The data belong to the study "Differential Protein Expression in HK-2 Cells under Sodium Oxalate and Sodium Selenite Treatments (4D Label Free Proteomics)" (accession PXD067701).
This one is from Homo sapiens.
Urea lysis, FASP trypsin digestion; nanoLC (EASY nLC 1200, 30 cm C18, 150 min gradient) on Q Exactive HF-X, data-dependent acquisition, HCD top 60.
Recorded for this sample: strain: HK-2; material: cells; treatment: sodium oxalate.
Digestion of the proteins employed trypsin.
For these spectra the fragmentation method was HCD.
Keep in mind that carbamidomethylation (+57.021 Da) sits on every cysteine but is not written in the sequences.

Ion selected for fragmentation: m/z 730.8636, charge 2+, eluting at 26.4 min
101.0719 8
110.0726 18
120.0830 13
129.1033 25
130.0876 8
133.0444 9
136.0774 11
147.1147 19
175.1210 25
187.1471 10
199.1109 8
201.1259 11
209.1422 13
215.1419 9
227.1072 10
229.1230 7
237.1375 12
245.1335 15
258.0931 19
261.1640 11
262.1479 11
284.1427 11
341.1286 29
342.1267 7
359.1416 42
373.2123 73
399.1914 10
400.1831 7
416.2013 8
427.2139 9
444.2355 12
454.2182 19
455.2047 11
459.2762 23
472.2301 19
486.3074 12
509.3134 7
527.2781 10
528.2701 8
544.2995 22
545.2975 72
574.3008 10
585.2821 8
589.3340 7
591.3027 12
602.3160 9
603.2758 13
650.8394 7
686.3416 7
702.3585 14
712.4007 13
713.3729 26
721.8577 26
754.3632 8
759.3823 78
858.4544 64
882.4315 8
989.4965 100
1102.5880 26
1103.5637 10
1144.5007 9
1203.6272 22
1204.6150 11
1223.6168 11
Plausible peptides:
* CPTIMVGQDGQVR (99%)
PTMs: only the fixed ones
Elemental formula: C59H101N19O20S2
Monoisotopic mass: 1459.6912 Da
Matched intensity: 53%
Backbone bonds with an ion: 10 of 12
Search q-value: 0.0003
Precursor neutral mass: 1459.713 Da
Residues whose order the peaks leave open: G10-V12
Peak labels:
101.0719 8 imm. Q
110.0726 18 unknown
120.0830 13 unknown
129.1033 25 unknown
130.0876 8 unknown
133.0444 9 a1
136.0774 11 unknown
147.1147 19 unknown
175.1210 25 y1
187.1471 10 internal TI-CO
199.1109 8 internal PT
201.1259 11 unknown
209.1422 13 unknown
215.1419 9 internal TI
227.1072 10 unknown
229.1230 7 unknown
237.1375 12 unknown
245.1335 15 internal IM
258.0931 19 b2
261.1640 11 unknown
262.1479 11 unknown
284.1427 11 unknown
341.1286 29 b3-H2O
342.1267 7 unknown
359.1416 42 b3
373.2123 73 unknown
399.1914 10 unknown
400.1831 7 unknown
416.2013 8 internal MVGQ
427.2139 9 unknown
444.2355 12 a4
454.2182 19 b4-H2O
455.2047 11 unknown
459.2762 23 y4
472.2301 19 b4
486.3074 12 unknown
509.3134 7 unknown
527.2781 10 unknown
528.2701 8 unknown
544.2995 22 unknown
545.2975 72 unknown
574.3008 10 y5
585.2821 8 unknown
589.3340 7 unknown
591.3027 12 unknown
602.3160 9 y11 2+
603.2758 13 b5
650.8394 7 y12 2+
686.3416 7 unknown
702.3585 14 y6
712.4007 13 unknown
713.3729 26 unknown
721.8577 26 parent-H2O 2+
754.3632 8 unknown
759.3823 78 y7
858.4544 64 y8
882.4315 8 unknown
989.4965 100 y9
1102.5880 26 y10
1103.5637 10 unknown
1144.5007 9 unknown
1203.6272 22 y11
1204.6150 11 unknown
1223.6168 11 unknown